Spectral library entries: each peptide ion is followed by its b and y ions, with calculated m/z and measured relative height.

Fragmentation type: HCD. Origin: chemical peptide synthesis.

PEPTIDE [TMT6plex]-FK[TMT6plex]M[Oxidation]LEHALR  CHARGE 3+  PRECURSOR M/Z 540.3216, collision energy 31
175.119|1.00 <y1>
248.653|0.03 <y4²⁺>
288.203|0.06 <y2>
359.240|0.04 <y3>
367.752|0.15 <b2²⁺>
377.239|0.08 <b1>
441.270|0.07 <b3²⁺>
496.299|0.54 <y4>
497.812|0.05 <b4²⁺>
562.333|0.32 <b5²⁺>
621.863|0.12 <y8²⁺>
625.342|0.14 <y5>
630.862|0.23 <b6²⁺>
666.381|0.34 <b7²⁺>
722.923|0.28 <b8²⁺>
738.426|0.11 <y6>
1242.719|0.03 <y8>

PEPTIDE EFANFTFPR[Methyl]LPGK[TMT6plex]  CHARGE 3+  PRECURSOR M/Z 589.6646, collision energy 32
265.679|0.02 <y3²⁺>
277.118|0.13 <b2>
348.155|0.02 <b3>
376.276|0.05 <y1>
407.279|0.04 <y5²⁺>
433.297|0.02 <y2>
455.805|0.47 <y6²⁺>
462.198|0.02 <b4>
529.340|0.62 <y7²⁺>
530.350|0.23 <y3>
579.863|1.00 <y8²⁺>
643.434|0.04 <y4>
653.398|0.60 <y9²⁺>
710.419|0.51 <y10²⁺>
745.938|0.65 <y11²⁺>
819.472|0.03 <y12²⁺>

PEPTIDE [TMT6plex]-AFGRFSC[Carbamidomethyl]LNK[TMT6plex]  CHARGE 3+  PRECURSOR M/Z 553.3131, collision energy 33
301.207|0.20 <b1>
302.205|0.04 <y3²⁺>
331.203|0.31 <b4²⁺>
376.276|0.58 <y1>
382.220|0.09 <y4²⁺>
404.737|0.07 <b5²⁺>
425.736|0.07 <y5²⁺>
448.276|0.15 <b2>
490.319|1.00 <y2>
505.297|0.10 <b3>
528.268|0.19 <b7²⁺>
584.810|0.08 <b8²⁺>
603.403|0.45 <y3>
605.832|0.11 <y8²⁺>
641.832|0.22 <b9²⁺>
679.366|0.37 <y9²⁺>
763.433|0.23 <y4>
850.465|0.18 <y5>
997.534|0.10 <y6>

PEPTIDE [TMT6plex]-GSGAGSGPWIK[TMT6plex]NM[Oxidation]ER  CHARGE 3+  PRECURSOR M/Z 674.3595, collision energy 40
175.119|0.66 <y1>
287.192|0.17 <b1>
304.162|0.18 <y2>
374.224|0.13 <b2>
431.245|0.18 <b3>
451.197|0.01 <y3>
461.753|0.01 <y5²⁺>
502.282|0.25 <b4>
559.304|0.30 <b5>
565.240|0.02 <y4>
646.336|0.35 <b6>
688.371|0.01 <y9²⁺>
703.357|1.00 <b7>
728.919|0.28 <b11²⁺>
760.398|0.01 <y11²⁺>
785.941|0.15 <b12²⁺>
800.410|0.06 <b8>
824.427|0.03 <y13²⁺>
922.498|0.03 <y5>
923.980|0.02 <b14²⁺>
986.489|0.29 <b9>
1099.573|0.17 <b10>
1647.847|0.07 <y13>

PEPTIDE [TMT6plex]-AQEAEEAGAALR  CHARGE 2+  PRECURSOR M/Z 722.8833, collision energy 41
175.119|1.00 <y1>
288.203|0.10 <y2>
301.207|0.51 <b1>
359.240|0.08 <y3>
429.266|0.34 <b2>
430.277|0.09 <y4>
487.299|0.12 <y5>
629.346|0.37 <b4>
687.378|0.23 <y7>
758.388|0.42 <b5>
816.421|0.07 <y8>
887.431|0.52 <b6>
958.468|0.12 <b7>
1015.489|0.25 <b8>
1016.501|0.16 <y10>
1086.526|0.14 <b9>
1144.559|0.09 <y11>
1157.564|0.06 <b10>

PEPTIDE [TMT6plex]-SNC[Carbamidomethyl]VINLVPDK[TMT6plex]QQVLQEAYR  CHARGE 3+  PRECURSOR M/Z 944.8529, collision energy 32
175.119|0.20 <y1>
317.202|0.11 <b1>
338.182|0.04 <y2>
409.219|0.17 <y3>
431.245|0.05 <b2>
538.262|0.05 <y4>
591.276|0.15 <b3>
666.321|0.05 <y5>
690.344|0.37 <b4>
746.428|1.00 <y10²⁺>
779.405|0.12 <y6>
803.428|0.22 <b5>
849.984|0.07 <b11²⁺>
852.468|0.89 <y12²⁺>
878.473|0.08 <y7>
902.002|0.14 <y13²⁺>
914.014|0.15 <b12²⁺>
917.471|0.44 <b6>
958.544|0.04 <y14²⁺>
978.043|0.06 <b13²⁺>
1006.532|0.06 <y8>
1015.565|0.12 <y15²⁺>
1027.577|0.07 <b14²⁺>
1030.555|0.31 <b7>
1072.107|0.06 <y16²⁺>
1084.119|0.03 <b15²⁺>
1121.641|0.04 <y17²⁺>
1129.624|0.33 <b8>
1134.590|0.04 <y9>
1148.148|0.03 <b16²⁺>
1212.670|0.06 <b17²⁺>
1248.188|0.03 <b18²⁺>
1258.678|0.03 <y19²⁺>
1329.720|0.05 <b19²⁺>
1341.703|0.12 <b10>
1703.928|0.09 <y12>

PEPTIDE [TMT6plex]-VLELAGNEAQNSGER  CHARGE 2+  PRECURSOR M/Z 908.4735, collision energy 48
175.119|0.49 <y1>
304.162|0.04 <y2>
329.239|1.00 <b1>
361.183|0.09 <y3>
442.323|0.49 <b2>
448.215|0.11 <y4>
562.258|0.06 <y5>
571.365|0.72 <b3>
684.449|0.25 <b4>
690.317|0.04 <y6>
755.486|0.13 <b5>
761.354|0.11 <y7>
812.508|0.10 <b6>
890.396|0.02 <y8>
926.551|0.05 <b7>
1055.593|0.03 <b8>
1061.461|0.03 <y10>
1132.498|0.03 <y11>
1245.582|0.03 <y12>
1487.708|0.02 <y14>